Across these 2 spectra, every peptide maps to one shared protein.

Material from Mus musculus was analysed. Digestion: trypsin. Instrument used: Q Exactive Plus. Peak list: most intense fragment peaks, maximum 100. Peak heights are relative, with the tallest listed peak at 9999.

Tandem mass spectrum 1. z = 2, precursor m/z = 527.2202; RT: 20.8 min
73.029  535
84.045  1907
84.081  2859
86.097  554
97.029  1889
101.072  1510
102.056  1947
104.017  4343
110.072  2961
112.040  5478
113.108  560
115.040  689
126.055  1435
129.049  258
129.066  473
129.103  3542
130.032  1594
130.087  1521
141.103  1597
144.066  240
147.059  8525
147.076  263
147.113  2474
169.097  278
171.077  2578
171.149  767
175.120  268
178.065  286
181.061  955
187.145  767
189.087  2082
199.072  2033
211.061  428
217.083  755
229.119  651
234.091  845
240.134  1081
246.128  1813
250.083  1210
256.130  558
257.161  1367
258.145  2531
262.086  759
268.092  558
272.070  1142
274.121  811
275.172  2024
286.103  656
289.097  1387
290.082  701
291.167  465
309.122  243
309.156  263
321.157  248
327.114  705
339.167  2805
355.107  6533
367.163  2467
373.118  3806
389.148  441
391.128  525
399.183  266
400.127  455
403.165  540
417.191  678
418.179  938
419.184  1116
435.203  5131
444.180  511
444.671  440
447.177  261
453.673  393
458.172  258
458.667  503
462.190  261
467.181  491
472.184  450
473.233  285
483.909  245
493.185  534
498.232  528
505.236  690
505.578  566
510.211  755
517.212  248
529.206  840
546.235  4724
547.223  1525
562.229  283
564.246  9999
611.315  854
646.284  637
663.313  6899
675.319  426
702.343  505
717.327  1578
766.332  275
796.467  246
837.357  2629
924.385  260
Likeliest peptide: ESC[+71.0371]VEC[+57.0215]QK
Match confidence: 0.90
Labelled peaks: imm. E-H2O at 84.045 | imm. K-NH3 at 84.081 | imm. Q at 101.072 | a1 at 102.056 | y1-H2O at 129.103 | y1-NH3 at 130.087 | y1 at 147.113 | a2 at 189.087 | b2-H2O at 199.072 | b2 at 217.083 | y2-H2O at 257.161 | y2-NH3 at 258.145 | y2 at 275.172 | b3-H2O at 373.118 | internal VEC[+57.0215] at 389.148 | b3 at 391.128 | internal C[+71.0371]VE at 403.165 | y3-H2O at 417.191 | y3-NH3 at 418.179 | y6²⁺ at 419.184 | y3 at 435.203 | b4-H2O at 472.184 | y4-H2O at 546.235 | y4-NH3 at 547.223 | y4 at 564.246 | y5-NH3 at 646.284 | y5 at 663.313 | y6 at 837.357 | y7 at 924.385

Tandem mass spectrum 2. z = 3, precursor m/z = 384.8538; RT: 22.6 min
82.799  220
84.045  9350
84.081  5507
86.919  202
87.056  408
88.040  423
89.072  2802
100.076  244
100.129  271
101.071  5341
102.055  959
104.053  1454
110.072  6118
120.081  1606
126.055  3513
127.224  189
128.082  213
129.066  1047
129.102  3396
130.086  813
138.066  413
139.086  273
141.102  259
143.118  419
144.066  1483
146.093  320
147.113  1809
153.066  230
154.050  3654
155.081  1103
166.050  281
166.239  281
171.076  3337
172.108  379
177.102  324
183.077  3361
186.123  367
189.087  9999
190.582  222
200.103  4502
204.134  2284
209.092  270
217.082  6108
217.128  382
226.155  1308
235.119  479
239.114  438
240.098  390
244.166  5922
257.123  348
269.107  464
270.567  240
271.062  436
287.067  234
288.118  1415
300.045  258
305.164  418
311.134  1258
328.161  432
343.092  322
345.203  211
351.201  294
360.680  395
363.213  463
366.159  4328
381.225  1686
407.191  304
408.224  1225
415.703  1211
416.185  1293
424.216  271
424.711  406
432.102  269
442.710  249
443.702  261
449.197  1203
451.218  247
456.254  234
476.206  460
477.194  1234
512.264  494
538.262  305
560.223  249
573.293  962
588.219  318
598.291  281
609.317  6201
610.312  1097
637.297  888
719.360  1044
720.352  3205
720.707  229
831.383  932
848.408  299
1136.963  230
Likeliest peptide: SEAQQPMHPK
Match confidence: 0.99
Labelled peaks: imm. E-H2O at 84.045 | imm. K-NH3 at 84.081 | imm. Q at 101.071 | imm. E at 102.055 | imm. M at 104.053 | imm. H at 110.072 | y1-H2O at 129.102 | y1-NH3 at 130.086 | y1 at 147.113 | a2 at 189.087 | b2 at 217.082 | y2-H2O at 226.155 | y2 at 244.166 | b3 at 288.118 | y5²⁺ at 305.164 | internal AQQ at 328.161 | y6-NH3²⁺ at 360.680 | y3-H2O at 363.213 | internal PMH at 366.159 | y3 at 381.225 | y7-NH3²⁺ at 424.711 | y4 at 512.264 | y5 at 609.317 | y6-NH3 at 720.352 | y7-NH3 at 848.408

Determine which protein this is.
LIM domain and actin-binding protein 1 (Lima1, Q9ERG0).

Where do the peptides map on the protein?
SEAQQPMHPK (348-357), ESCVECQK (386-393).

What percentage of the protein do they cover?
Residue count: 18 covered of 753 total (2%).